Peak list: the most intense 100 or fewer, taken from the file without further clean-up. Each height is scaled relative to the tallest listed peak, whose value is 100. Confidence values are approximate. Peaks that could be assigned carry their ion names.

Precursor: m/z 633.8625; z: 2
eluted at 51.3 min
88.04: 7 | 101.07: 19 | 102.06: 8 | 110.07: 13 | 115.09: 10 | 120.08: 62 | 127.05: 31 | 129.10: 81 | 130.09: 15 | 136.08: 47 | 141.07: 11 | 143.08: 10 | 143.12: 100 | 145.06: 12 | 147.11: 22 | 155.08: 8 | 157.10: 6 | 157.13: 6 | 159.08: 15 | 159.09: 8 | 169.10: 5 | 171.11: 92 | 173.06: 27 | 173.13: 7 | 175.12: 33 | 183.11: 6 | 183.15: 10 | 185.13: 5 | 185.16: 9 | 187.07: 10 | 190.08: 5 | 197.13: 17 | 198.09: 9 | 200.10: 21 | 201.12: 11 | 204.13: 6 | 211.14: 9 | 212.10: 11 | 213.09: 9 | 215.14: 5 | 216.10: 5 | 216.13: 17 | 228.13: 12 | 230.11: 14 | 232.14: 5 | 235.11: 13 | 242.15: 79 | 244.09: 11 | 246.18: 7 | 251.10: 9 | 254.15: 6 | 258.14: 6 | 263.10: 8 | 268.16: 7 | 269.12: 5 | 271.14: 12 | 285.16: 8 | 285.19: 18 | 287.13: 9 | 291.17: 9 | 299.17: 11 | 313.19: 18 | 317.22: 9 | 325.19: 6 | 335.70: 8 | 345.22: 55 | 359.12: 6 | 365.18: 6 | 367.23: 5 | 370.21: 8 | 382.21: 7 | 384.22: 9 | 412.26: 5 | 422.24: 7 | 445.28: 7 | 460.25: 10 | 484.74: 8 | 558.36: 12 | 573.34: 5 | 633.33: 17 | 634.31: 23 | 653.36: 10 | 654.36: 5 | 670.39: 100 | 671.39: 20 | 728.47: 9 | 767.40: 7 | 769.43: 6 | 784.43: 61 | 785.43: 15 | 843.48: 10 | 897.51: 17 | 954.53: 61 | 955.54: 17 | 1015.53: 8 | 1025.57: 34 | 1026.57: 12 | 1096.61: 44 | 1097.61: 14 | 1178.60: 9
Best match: unassigned
Precursor neutral mass: 1265.710 Da

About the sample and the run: The sample analysed here came from Phaeodactylum tricornutum. Conditions of this sample: material: cells. Proteolysis: trypsin. Acquisition was done on Q Exactive Plus.